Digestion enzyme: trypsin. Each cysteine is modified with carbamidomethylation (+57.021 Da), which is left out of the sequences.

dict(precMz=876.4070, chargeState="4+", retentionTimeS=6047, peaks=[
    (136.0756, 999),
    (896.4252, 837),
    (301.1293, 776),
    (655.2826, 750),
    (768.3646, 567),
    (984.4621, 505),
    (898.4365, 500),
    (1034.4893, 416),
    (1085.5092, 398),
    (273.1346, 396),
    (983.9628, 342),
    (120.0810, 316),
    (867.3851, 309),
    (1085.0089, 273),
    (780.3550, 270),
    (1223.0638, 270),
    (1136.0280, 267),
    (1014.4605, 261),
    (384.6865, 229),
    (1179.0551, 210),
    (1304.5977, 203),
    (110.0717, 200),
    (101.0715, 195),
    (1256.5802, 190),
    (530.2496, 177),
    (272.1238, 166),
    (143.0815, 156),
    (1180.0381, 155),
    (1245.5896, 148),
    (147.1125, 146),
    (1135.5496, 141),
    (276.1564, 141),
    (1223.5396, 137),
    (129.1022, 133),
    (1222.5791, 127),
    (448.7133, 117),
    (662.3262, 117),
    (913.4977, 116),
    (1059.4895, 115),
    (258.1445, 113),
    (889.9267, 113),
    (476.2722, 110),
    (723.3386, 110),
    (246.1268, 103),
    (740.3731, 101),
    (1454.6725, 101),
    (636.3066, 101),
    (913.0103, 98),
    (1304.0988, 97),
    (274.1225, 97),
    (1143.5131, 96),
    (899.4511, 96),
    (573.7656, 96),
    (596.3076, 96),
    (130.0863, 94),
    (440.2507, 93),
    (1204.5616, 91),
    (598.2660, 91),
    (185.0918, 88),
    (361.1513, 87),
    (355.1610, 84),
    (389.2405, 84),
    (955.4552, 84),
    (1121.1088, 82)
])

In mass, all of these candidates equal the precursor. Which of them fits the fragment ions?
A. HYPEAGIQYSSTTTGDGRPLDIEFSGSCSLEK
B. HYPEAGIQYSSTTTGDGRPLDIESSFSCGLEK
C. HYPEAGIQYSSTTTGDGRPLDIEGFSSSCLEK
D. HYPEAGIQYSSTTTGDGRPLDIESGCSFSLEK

A, HYPEAGIQYSSTTTGDGRPLDIEFSGSCSLEK.

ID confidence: 99%
Ions assigned: 136.0756 = Imm-Y, 896.4252 = b8, 301.1293 = b2, 655.2826 = b6, 768.3646 = b7, 984.4621 = y18 2+ isotope, 1034.4893 = y19 2+, 1085.5092 = y20 2+ isotope, 273.1346 = a2, 983.9628 = y18 2+, 120.0810 = Imm-F, 867.3851 = y8, 1085.0089 = y20 2+, 780.3550 = y7, 1014.4605 = y9, 384.6865 = b7 2+, 1179.0551 = y22 2+, 1304.5977 = y24 2+ isotope, 110.0717 = Imm-H, 101.0715 = Imm-Q, 1256.5802 = y11, 530.2496 = b9 2+, 147.1125 = y1, 1135.5496 = y21 2+, 276.1564 = y2, 129.1022 = y1-H2O, 1222.5791 = y23 2+, 448.7133 = b8 2+, 1059.4895 = b9, 258.1445 = y2-H2O, 476.2722 = y4, 723.3386 = y6, 740.3731 = a7, 636.3066 = y5, 1304.0988 = y24 2+, 1143.5131 = y10, 573.7656 = b10 2+, 596.3076 = internal PEAGIQ, 130.0863 = y1-NH3, 598.2660 = b5, 355.1610 = internal PEAG, 389.2405 = y3, 955.4552 = y17 2+